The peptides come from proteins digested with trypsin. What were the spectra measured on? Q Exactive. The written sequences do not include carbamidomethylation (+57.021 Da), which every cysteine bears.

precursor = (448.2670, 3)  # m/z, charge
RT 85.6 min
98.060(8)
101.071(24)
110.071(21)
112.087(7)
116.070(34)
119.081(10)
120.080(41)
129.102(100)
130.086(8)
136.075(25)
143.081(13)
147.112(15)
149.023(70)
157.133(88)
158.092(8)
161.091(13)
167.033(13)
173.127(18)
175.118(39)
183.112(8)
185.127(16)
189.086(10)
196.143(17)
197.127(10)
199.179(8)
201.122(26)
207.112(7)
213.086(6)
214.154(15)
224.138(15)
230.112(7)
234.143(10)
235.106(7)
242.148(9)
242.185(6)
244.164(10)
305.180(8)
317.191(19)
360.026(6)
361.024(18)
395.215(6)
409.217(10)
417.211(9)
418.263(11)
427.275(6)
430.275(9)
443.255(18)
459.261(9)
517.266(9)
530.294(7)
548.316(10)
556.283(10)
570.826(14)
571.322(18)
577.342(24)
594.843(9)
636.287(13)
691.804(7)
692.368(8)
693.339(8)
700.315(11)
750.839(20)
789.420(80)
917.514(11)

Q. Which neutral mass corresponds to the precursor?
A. In daltons, 1341.779, from (m/z − 1.00728) × 3.

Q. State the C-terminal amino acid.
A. Residue: arginine (R).

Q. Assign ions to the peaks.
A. {"175.118": "y1+", "317.191": "y3+", "430.275": "y4+", "577.342": "y5+", "692.368": "y6+", "789.420": "y7+", "395.215": "y7++", "917.514": "y8+", "459.261": "y8++", "185.127": "b2+", "158.092": "y1-NH3+", "570.826": "y10-H2O++", "571.322": "y10-NH3++", "157.133": "a2+", "101.071": "immonium Q", "112.087": "immonium R-NH3", "120.080": "immonium F"}

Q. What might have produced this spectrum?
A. AIQLKPDFLAAR
Estimated confidence: 0.99

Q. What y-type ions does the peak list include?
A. y1, y3, y4, y5, y6, y7 and y8.

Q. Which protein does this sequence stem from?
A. DnaJ homolog subfamily C member 3 (dnajc3b, A0A671UVA5), residues 98 to 109.

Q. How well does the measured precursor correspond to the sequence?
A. The mass error is +1.7 ppm, as the calculated m/z is 448.2662.

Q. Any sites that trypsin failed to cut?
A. It has none.